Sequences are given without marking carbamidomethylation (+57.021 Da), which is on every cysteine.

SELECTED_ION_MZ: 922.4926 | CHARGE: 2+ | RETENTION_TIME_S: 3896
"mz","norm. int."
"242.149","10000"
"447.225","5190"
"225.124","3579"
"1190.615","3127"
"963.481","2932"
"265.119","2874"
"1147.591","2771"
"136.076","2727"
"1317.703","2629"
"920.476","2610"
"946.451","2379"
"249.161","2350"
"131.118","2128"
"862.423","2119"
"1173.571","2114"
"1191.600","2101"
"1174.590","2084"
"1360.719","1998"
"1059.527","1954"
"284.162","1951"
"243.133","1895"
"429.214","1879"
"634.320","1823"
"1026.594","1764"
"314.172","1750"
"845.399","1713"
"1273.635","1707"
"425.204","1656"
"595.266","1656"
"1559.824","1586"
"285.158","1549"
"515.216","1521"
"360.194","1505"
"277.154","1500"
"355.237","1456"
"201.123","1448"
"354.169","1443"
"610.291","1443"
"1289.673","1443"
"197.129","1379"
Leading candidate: LQLEAVNITDLSENR[Deamidated]K [speculative]; else LQLEAVNITDLSEN[Deamidated]RK [speculative]
The doubt is over which residue is modified.
Measured neutral mass: 1842.971 Da
Ions assigned for the leading candidate: b2-NH3 at 225.124; b2 at 242.149; int(AVN) at 285.158; int(LEA) at 314.172; b3 at 355.237; y5 at 634.320; y7-NH3 at 845.399; y7 at 862.423; y8-NH3 at 946.451; y8 at 963.481; y9-NH3 at 1059.527; y10-NH3 at 1173.571; y10 at 1190.615; y11 at 1289.673; y12 at 1360.719

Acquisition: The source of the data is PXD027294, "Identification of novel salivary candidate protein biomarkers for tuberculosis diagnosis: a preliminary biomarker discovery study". Organism(s): Homo sapiens. Recorded for this sample: material: saliva. Peptides were produced with trypsin as the protease. The fragmentation method was HCD, and the measurements were made on Q Exactive.